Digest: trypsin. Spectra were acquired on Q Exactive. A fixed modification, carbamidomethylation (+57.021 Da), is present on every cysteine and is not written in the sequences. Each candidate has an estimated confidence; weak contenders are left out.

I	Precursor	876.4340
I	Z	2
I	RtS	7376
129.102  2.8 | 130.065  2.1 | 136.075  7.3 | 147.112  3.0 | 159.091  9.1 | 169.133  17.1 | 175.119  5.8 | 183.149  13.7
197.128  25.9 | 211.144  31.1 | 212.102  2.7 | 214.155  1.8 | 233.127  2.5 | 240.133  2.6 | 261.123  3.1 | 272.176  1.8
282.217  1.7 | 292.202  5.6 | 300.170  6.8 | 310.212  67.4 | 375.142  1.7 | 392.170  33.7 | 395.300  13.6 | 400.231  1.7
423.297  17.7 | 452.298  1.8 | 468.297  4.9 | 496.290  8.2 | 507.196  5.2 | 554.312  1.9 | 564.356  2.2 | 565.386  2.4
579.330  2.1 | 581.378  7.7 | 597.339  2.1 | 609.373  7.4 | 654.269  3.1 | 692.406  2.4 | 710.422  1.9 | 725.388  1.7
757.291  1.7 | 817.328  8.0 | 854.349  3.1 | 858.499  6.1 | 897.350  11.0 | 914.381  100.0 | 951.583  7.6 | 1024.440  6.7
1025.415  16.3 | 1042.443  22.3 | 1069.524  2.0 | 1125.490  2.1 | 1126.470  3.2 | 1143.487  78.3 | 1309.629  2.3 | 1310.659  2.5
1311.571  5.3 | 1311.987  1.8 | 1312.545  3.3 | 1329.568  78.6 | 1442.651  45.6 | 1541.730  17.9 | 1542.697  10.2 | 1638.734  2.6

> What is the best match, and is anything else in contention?
1. LPVLWTQPYFDCGR (confidence 99%)

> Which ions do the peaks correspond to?
immonium Y 136.08 | immonium W 159.09 | internal-PV-CO 169.13 | y1 175.12 | a2 183.15 | internal-PV 197.13 | b2 211.14 | internal-PY-CO 233.13 | internal-PY 261.12 | internal-LW-CO 272.18 | a3 282.22 | b3-H2O 292.20 | internal-LW 300.17 | b3 310.21 | y3-NH3 375.14 | y3 392.17 | a4 395.30 | b4 423.30 | internal-PVLW 496.29 | y4 507.20 | a5 581.38 | internal-PVLWT 597.34 | b5 609.37 | y5 654.27 | b6-H2O 692.41 | b6 710.42 | y6 817.33 | y7-NH3 897.35 | y7 914.38 | y8-NH3 1025.42 | y8 1042.44 | y9-NH3 1126.47 | y9 1143.49 | y10-NH3 1312.55 | y10 1329.57 | y11 1442.65 | y12 1541.73

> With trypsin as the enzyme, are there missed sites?
No missed sites.

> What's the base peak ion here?
m/z 914.381, ion y7, the last 7 residues (PYFDCGR), charge 1+.